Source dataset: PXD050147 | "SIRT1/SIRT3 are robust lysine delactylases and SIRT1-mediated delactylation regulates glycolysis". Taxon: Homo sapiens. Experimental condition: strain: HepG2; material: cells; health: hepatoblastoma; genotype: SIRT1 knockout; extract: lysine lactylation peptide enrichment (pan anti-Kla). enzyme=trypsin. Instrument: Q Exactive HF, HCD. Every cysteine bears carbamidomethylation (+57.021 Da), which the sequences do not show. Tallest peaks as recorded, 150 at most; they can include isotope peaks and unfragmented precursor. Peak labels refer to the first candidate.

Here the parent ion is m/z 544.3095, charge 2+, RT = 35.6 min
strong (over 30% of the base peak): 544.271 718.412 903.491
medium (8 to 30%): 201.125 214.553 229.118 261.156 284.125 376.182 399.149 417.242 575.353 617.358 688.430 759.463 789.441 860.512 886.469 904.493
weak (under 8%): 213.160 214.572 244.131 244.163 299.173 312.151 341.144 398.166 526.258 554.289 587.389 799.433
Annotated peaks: 903.49 is y7, 718.41 is y5, 789.44 is y6, 886.47 is y7-NH3, 617.36 is y4, 904.49 is y7 M+1, 417.24 is y3, 299.17 is b3
Sequences that fit:
1. ALNATK(+72.02)LER - 90%
Modified residues: lactylation on K6; Formula: C46H82N14O16; Mass error: +1.0 ppm; Explained intensity: 33%; Backbone bonds with an ion: 5 of 8; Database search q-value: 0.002; Protein: DDB1- and CUL4-associated factor 13 (DCAF13, Q9NV06); Position in protein: 44-52; Protein's organism: Homo sapiens; Precursor neutral mass: 1086.604 Da